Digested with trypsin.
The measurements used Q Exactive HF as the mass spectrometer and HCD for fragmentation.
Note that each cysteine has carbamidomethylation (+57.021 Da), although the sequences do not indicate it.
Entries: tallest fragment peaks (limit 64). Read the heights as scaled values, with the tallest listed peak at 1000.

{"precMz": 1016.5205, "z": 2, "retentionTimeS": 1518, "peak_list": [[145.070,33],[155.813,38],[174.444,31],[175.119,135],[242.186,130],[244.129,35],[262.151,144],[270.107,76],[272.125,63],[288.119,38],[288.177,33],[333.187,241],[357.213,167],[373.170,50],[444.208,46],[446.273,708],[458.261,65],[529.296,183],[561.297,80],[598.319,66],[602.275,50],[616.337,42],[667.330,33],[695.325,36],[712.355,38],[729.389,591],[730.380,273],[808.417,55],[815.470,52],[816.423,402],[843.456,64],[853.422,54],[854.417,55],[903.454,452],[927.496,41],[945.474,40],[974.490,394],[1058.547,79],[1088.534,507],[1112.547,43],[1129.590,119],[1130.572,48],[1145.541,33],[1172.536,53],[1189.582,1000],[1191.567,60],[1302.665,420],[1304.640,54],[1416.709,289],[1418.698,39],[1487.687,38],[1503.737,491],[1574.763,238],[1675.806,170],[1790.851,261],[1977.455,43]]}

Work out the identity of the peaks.
y1 +R at 175.119; y2 +S at 262.151; y3 +A at 333.187; y4 +L at 446.273; y5 +D at 561.297; y7 +PA at 729.389; y8 +S at 816.423; y9 +S at 903.454; y10 +A at 974.490; y11 +N at 1088.534; y12 +T at 1189.582; y13 +L at 1302.665; y14 +N at 1416.709; y15 +S at 1503.737; y16 +A at 1574.763; y18 +DT at 1790.851; b2 +LK at 242.186; b3 +D at 357.213; b4 +T at 458.261; b5 +A at 529.296; b7 +SN at 730.380; b8 +L at 843.456; b10 +TN at 1058.547; b11 +A at 1129.590; b6-18 at 598.319; internal KD at 244.129; internal DTA-18 at 270.107; internal SSP at 272.125; internal DTA at 288.119

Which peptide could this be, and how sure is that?
LKDTASNLTNASSPADLASR
Posterior probability: 0.99

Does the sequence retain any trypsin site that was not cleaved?
1, on the C-terminal side of K2.

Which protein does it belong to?
LEA domain protein (SMACR_05938, A0A8S8ZK75), residues 71 to 90.

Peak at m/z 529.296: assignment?
The ion at m/z 529.296 is b5, corresponding to the first 5 residues (LKDTA), charge 1+.